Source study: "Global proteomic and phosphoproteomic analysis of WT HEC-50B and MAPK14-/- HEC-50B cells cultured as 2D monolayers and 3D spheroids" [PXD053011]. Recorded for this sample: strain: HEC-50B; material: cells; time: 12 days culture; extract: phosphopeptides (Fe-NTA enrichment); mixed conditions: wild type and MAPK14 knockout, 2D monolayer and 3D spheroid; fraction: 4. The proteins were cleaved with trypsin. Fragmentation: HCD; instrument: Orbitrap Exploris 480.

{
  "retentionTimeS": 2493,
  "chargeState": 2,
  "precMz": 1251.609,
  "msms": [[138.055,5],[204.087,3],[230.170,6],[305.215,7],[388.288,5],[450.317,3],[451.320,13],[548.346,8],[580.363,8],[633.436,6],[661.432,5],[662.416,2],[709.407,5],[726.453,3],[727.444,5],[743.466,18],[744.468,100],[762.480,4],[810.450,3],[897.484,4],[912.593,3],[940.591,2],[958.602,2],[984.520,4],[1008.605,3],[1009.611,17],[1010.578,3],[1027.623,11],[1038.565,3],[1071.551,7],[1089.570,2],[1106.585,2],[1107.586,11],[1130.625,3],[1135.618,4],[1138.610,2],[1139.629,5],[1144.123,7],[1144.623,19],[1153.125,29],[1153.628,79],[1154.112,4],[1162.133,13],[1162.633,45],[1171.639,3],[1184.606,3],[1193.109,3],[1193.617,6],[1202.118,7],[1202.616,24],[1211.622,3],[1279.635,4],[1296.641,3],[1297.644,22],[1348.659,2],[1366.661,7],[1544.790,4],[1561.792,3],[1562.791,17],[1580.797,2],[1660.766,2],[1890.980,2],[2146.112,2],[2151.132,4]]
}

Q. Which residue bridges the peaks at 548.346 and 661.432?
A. The gap is 113.086, which matches leucine or isoleucine (L/I), residue mass 113.084.

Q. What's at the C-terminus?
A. Lysine (K).

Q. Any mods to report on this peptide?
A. Yes, the peptide has a TMTpro tag on the N-terminus, phosphorylation on T4, phosphorylation on S7 and a TMTpro tag on K16.

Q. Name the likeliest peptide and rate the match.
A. (+304.21)-SRLT(+79.97)PVS(+79.97)PESSSTEEK(+304.21) [secure, 98%]

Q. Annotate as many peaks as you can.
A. tag ion = 305.22 | y1+ = 451.32 | b2+ = 548.35 | y2+ = 580.36 | a3+ = 633.44 | b3+ = 661.43 | y3+ = 709.41 | b4-H3PO4+ = 744.47 | y4+ = 810.45 | y5+ = 897.48 | b6-H3PO4+ = 940.59 | y6+ = 984.52 | a6+ = 1010.58 | b6+ = 1038.57 | y7+ = 1071.55 | b7-H3PO4+ = 1107.59 | precursor-H3PO4++ = 1202.62 | y9-H2O+ = 1279.64 | y9+ = 1297.64 | y10-H3PO4+ = 1366.66 | y12-H3PO4+ = 1562.79 | y12+ = 1660.77

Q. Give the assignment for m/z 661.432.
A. At m/z 661.432 the ion is b3+, which denotes the first 3 residues (SRL), charge 1+.

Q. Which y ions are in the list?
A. y1, y2, y3, y4, y5, y6, y7, y9 and y12.

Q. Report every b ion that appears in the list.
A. b2, b3 and b6.